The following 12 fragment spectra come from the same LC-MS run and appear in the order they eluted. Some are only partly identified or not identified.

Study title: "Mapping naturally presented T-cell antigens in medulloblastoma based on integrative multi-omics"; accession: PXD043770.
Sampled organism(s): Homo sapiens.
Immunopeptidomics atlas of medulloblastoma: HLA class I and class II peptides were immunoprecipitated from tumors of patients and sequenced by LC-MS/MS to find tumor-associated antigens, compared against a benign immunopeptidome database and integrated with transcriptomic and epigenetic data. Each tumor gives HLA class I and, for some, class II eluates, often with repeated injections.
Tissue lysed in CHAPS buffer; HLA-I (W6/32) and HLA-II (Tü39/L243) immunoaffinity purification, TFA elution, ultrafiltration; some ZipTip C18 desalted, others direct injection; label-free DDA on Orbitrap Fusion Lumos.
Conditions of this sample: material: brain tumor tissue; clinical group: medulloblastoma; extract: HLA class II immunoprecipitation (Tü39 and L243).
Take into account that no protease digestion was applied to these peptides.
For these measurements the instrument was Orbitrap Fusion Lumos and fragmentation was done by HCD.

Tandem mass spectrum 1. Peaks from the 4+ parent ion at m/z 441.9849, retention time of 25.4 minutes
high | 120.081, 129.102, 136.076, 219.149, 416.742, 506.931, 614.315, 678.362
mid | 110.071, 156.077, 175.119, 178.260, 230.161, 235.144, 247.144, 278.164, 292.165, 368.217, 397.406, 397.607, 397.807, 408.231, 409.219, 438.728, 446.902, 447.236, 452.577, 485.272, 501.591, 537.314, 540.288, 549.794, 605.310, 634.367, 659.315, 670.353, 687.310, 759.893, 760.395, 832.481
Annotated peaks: 175.12 -> y1; 230.16 -> y3++; 368.22 -> y5++; 832.48 -> y6; 416.74 -> y6++; 278.16 -> y6+++; 485.27 -> y7++; 549.79 -> y8++; 614.32 -> y9++; 678.36 -> y10++; 452.58 -> y10+++; 759.89 -> y11++; 506.93 -> y11+++; 247.14 -> b2; 408.23 -> y6-NH3++; 605.31 -> y9-H2O++; 219.15 -> a2; 292.17 -> int. YK; 110.07 -> imm H; 120.08 -> imm F; 136.08 -> imm Y; 760.40 -> y11++ 13C
Rank 1: FVYKEEHPFEKRR
Estimated confidence: firm
Other candidates: none found
Theoretical neutral mass: 1763.9107 Da | Source protein: Gamma-aminobutyric acid receptor-associated protein (GABARAP, O95166) | Neutral mass: 1763.910 Da

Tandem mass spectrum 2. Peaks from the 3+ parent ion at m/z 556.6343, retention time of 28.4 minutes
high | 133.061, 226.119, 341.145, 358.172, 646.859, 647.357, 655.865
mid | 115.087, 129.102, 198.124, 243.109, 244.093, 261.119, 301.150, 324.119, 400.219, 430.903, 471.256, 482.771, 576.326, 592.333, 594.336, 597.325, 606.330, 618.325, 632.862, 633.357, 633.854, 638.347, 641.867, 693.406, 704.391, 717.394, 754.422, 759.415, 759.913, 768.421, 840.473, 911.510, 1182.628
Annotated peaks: 133.06 -> y1; 261.12 -> y2; 358.17 -> y3; 301.15 -> b3; 400.22 -> b4; 471.26 -> b5; 618.33 -> b6; 717.39 -> b7; 606.33 -> b11++; 655.87 -> b12++; 704.39 -> b13++; 768.42 -> b14++; 243.11 -> y2-H2O; 244.09 -> y2-NH3; 341.15 -> y3-NH3; 482.77 -> b9-H2O++; 597.33 -> b11-H2O++; 646.86 -> b12-H2O++; 647.36 -> b12-NH3++; 759.42 -> b14-H2O++; 759.91 -> b14-NH3++; 198.12 -> int. PQ-CO; 226.12 -> int. PQ
Rank 1: KGDVAFVKHQTVPQN
Estimated confidence: firm
Other candidates: none found
Theoretical neutral mass: 1666.8791 Da | Source protein: Serotransferrin (TF, P02787) | Neutral mass: 1666.881 Da

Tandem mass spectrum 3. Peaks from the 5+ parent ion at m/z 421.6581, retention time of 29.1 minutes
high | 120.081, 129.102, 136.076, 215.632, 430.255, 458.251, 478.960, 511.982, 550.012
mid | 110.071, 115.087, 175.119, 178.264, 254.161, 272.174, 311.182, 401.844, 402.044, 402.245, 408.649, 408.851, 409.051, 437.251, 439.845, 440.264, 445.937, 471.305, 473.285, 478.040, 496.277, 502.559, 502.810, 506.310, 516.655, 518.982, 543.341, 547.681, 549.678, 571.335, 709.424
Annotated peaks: 437.25 -> y3; 478.96 -> y12+++; 511.98 -> y13+++; 549.68 -> y14+++; 402.25 -> y17^5; 254.16 -> b2; 311.18 -> b3; 458.25 -> b4; 571.34 -> b5; 518.98 -> b14+++; 709.42 -> y12-NH3++; 430.26 -> a4; 543.34 -> a5; 120.08 -> imm F; 136.08 -> imm Y; 550.01 -> y14+++ 13C
Rank 1: PRGFLVKRTKRTGGLYRV
Estimated confidence: good
Other candidates: none found
Theoretical neutral mass: 2103.2541 Da | Source protein: Insulinoma-associated protein 2 (INSM2, Q96T92) | Neutral mass: 2103.254 Da

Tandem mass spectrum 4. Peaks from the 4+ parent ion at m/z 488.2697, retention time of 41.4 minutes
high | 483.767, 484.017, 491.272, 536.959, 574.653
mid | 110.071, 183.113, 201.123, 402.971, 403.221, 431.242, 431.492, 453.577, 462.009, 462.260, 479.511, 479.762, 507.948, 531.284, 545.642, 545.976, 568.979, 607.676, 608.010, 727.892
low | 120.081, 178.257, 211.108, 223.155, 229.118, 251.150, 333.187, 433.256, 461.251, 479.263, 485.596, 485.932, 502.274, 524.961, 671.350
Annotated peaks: 333.19 -> y3; 453.58 -> y10+++; 491.27 -> y11+++; 536.96 -> y12+++; 402.97 -> y12++++; 574.65 -> y13+++; 431.24 -> y13++++; 607.68 -> y14+++; 229.12 -> b2; 479.26 -> b4; 671.35 -> y10-NH3++; 727.89 -> y11-NH3++; 211.11 -> b2-H2O; 461.25 -> b4-H2O; 201.12 -> a2; 483.77 -> p-H2O++++; 484.02 -> p-NH3++++; 223.16 -> int. LH-CO; 251.15 -> int. LH; 433.26 -> int. LRY; 110.07 -> imm H; 403.22 -> y12++++ 13C; 431.49 -> y13++++ 13C; 608.01 -> y14+++ 13C
Rank 1: EVLHLLRYRNWHARS
Estimated confidence: good
Other candidates: none found
Theoretical neutral mass: 1949.0496 Da | Source protein: Calsyntenin-1 (CLSTN1, O94985) | Neutral mass: 1949.050 Da

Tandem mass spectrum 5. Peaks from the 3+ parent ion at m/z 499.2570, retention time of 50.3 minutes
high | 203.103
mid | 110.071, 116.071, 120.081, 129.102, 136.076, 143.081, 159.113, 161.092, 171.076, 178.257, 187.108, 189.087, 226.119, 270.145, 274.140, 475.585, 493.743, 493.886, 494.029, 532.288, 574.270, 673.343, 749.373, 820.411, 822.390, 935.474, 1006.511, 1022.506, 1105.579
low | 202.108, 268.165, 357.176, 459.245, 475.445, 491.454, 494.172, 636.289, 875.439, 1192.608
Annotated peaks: 203.10 -> y2; 274.14 -> y3; 875.44 -> y8; 1022.51 -> y9; 189.09 -> b2; 171.08 -> b2-H2O; 270.15 -> b3-H2O; 357.18 -> b4-H2O; 161.09 -> a2; 159.11 -> int. SV-CO; 187.11 -> int. SV; 459.25 -> int. HHLA; 110.07 -> imm H; 120.08 -> imm F
Rank 1: TSVSVFVDHHLAPS
Estimated confidence: good
Other candidates: none found
Theoretical neutral mass: 1494.7467 Da | Neutral mass: 1494.749 Da

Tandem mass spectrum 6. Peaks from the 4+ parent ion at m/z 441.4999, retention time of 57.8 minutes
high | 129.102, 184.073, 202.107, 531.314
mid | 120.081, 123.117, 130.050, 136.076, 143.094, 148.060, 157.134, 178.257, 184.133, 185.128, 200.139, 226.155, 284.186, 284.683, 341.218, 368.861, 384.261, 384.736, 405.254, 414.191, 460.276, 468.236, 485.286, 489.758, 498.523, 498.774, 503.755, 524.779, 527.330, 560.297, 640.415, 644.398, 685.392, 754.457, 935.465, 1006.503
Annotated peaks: 148.06 -> y1; 460.28 -> y4; 531.31 -> y5; 644.40 -> y6; 524.78 -> b9++; 560.30 -> b10++; 130.05 -> y1-H2O; 384.74 -> y8-H2O++; 136.08 -> imm Y
Rank 1: IPKDYKTMAALAKAIE
Estimated confidence: good
Other candidates: none found
Theoretical neutral mass: 1761.9699 Da | Source protein: cAMP-dependent protein kinase type I-alpha regulatory subunit (PRKAR1A, P10644) | Neutral mass: 1761.970 Da

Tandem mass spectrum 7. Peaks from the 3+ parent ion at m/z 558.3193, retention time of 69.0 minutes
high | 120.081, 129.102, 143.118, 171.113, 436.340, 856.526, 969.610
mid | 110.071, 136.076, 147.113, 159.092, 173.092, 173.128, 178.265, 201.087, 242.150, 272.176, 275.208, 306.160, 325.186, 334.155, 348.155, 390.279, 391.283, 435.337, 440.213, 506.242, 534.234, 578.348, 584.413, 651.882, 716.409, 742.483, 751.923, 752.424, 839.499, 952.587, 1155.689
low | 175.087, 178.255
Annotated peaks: 147.11 -> y1; 275.21 -> y2; 584.41 -> y5; 742.48 -> y7; 856.53 -> y8; 969.61 -> y9; 1155.69 -> y10; 578.35 -> y10++; 651.88 -> y11++; 716.41 -> y12++; 751.92 -> y13++; 171.11 -> b2; 242.15 -> b3; 129.10 -> y1-H2O; 839.50 -> y8-NH3; 952.59 -> y9-NH3; 143.12 -> a2; 173.09 -> int. AE-CO; 201.09 -> int. AE; 306.16 -> int. FW-CO; 334.16 -> int. FW; 348.16 -> int. AEF; 534.23 -> int. AEFW; 120.08 -> imm F; 159.09 -> imm W; 752.42 -> y13++ 13C
Rank 1: GIAEFWINGTPLVKK
Estimated confidence: firm
Other candidates: none found
Theoretical neutral mass: 1671.9348 Da | Source protein: Serum amyloid P-component (APCS, P02743) | Neutral mass: 1671.936 Da

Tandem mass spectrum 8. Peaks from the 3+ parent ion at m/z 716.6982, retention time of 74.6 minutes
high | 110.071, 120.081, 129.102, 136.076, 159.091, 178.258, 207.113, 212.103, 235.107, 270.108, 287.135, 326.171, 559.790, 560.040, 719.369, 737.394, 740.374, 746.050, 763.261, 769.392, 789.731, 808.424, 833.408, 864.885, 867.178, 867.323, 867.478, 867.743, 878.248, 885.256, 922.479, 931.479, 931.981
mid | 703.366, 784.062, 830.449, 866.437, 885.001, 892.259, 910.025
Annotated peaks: 287.14 -> y3; 235.11 -> b2; 719.37 -> b6; 866.44 -> b7; 931.48 -> b15++; 270.11 -> y3-NH3; 922.48 -> b15-H2O++; 207.11 -> a2; 326.17 -> int. PLD; 120.08 -> imm F; 159.09 -> imm W; 931.98 -> b15++ 13C
Rank 1: SFENKIFLNWKEPLDPNG
Estimated confidence: tentative
Other candidates: none found
Neutral mass: 2147.073 Da

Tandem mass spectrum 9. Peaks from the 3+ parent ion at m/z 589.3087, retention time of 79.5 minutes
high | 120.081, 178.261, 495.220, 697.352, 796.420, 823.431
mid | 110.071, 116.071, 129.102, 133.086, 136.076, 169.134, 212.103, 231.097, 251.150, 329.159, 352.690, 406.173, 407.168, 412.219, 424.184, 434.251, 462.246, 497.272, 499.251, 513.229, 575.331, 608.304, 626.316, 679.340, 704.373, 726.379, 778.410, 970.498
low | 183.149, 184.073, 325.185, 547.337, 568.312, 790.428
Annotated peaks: 499.25 -> y4; 726.38 -> y6; 823.43 -> y7; 412.22 -> y7++; 970.50 -> y8; 513.23 -> b6; 626.32 -> b7; 697.35 -> b8; 796.42 -> b9; 231.10 -> y2-H2O; 424.18 -> b5-H2O; 495.22 -> b6-H2O; 608.30 -> b7-H2O; 679.34 -> b8-H2O; 778.41 -> b9-H2O; 212.10 -> int. PN; 251.15 -> int. IH; 325.19 -> int. PNI; 462.25 -> int. PNIH; 497.27 -> int. PGTGAL; 575.33 -> int. PNIHL; 704.37 -> int. PNIHLE; 110.07 -> imm H; 120.08 -> imm F
Rank 1: EPGTGALAVFPNIHLET
Estimated confidence: good
Other candidates: none found
Theoretical neutral mass: 1764.9046 Da | Source protein: Calsyntenin-1 (CLSTN1, O94985) | Neutral mass: 1764.904 Da

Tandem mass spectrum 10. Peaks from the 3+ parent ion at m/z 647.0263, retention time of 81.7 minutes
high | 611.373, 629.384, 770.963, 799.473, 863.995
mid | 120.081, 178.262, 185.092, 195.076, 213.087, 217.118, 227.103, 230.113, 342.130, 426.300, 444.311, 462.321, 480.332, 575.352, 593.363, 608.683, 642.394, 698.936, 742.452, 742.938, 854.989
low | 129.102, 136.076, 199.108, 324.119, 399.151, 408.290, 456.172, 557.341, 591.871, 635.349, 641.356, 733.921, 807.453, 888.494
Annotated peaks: 591.87 -> y10++; 642.39 -> y11++; 698.94 -> y12++; 742.45 -> y13++; 770.96 -> y14++; 799.47 -> y15++; 864.00 -> y16++; 608.68 -> y17+++; 213.09 -> b2; 342.13 -> b3; 399.15 -> b4; 456.17 -> b5; 854.99 -> y16-H2O++; 195.08 -> b2-H2O; 324.12 -> b3-H2O; 185.09 -> a2; 641.36 -> p-NH3+++; 199.11 -> int. PE-CO; 227.10 -> int. PE; 230.11 -> int. TQ
Rank 1: DPEGGSITQVARVVIERI
Estimated confidence: good
Other candidates: none found
Theoretical neutral mass: 1938.0534 Da | Source protein: Spondin-1 (SPON1, Q9HCB6) | Neutral mass: 1938.057 Da

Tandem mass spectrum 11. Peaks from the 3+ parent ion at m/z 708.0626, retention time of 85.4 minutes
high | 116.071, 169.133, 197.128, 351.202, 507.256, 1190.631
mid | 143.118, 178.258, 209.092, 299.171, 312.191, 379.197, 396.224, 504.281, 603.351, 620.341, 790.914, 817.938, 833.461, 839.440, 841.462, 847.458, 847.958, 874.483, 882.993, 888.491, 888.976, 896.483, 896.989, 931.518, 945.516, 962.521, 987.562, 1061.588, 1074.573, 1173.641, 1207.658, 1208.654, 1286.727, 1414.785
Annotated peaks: 116.07 -> y1; 312.19 -> y3; 1208.65 -> b10; 197.13 -> y2-H2O; 209.09 -> b2-H2O; 379.20 -> b4-H2O; 507.26 -> b5-H2O; 620.34 -> b6-H2O; 962.52 -> b8-H2O; 1061.59 -> b9-H2O; 1190.63 -> b10-H2O; 790.91 -> b13-H2O++; 847.46 -> b14-H2O++; 847.96 -> b14-NH3++; 896.99 -> b15-H2O++; 945.52 -> b16-H2O++; 299.17 -> int. GLQ; 396.22 -> int. PGLQ; 504.28 -> int. VEKF
Rank 1: EPGLQIWRVEKFDLVPVP
Estimated confidence: tentative
Other candidates: none found
Neutral mass: 2121.166 Da

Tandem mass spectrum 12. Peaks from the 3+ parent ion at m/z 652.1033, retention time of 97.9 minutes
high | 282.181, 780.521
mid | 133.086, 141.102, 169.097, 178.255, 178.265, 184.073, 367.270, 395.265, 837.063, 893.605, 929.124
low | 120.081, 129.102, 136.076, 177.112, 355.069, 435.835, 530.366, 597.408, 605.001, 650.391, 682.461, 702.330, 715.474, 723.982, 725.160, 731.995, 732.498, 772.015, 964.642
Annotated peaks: 597.41 -> y5; 682.46 -> y12++; 732.00 -> y13++; 780.52 -> y14++; 837.06 -> y15++; 893.61 -> y16++; 929.12 -> y17++; 169.10 -> b2; 282.18 -> b3; 395.27 -> b4; 772.02 -> y14-NH3++; 141.10 -> a2; 367.27 -> a4; 732.50 -> y13++ 13C
Rank 1: PALLPVASRLLLLPRVLL
Estimated confidence: good
Other candidates: none found
Theoretical neutral mass: 1953.2867 Da | Source protein: Protein CutA (CUTA, O60888) | Neutral mass: 1953.288 Da